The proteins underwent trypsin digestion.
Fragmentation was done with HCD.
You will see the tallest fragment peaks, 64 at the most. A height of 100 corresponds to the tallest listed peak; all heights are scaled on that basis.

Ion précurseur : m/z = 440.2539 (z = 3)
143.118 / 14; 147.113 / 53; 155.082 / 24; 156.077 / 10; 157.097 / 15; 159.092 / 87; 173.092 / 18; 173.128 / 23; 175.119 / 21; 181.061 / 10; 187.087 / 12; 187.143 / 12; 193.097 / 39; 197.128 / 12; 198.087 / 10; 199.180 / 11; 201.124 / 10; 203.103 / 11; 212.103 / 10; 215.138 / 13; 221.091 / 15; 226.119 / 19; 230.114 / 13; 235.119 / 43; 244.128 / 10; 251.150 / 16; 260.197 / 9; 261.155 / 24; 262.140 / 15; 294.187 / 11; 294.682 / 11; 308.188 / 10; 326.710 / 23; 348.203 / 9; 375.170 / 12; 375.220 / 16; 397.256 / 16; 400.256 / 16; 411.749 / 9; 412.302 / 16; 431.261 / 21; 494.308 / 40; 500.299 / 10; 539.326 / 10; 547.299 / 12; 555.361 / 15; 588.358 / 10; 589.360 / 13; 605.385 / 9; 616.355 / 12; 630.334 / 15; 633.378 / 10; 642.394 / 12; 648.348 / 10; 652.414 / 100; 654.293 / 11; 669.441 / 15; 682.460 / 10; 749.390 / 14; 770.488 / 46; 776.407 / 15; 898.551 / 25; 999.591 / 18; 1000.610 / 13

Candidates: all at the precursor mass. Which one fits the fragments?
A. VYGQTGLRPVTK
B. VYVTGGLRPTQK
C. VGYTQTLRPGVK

Candidate C.

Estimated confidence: very strong, 99%
Assignments: 147.113 (y1), 157.097 (b2), 326.710 (y6-NH3^2+), 400.256 (y4), 500.299 (y9^2+), 539.326 (y5-NH3), 652.414 (y6-NH3), 669.441 (y6), 770.488 (y7), 898.551 (y8), 999.591 (y9)